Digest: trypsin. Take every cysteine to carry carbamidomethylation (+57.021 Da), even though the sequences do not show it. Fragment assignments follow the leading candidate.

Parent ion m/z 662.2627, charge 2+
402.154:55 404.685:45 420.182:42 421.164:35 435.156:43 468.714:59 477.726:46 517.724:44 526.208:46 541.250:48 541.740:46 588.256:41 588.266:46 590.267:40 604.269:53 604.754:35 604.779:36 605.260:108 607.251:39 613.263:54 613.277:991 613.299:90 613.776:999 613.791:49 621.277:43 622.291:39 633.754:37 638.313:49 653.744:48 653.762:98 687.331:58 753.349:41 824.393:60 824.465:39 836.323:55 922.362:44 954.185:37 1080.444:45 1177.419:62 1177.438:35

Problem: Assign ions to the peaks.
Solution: y7 922.362, y8++ 526.208, y10++ 633.754, b4 402.154, b10 1177.419, y5-H3PO4 588.266, y6-H3PO4 687.331, y7-H3PO4 824.393, y9-H3PO4++ 541.250, parent-H3PO4++ 613.277, parent-NH3++ 653.744, parent-H3PO4++ 13C 613.776

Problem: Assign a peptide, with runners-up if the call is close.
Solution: GSQEHVDS[Phospho]QEK
Conf.: 99%
Alternatives: none

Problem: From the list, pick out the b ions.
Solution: b4 and b10.

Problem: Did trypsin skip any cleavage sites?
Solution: No missed sites.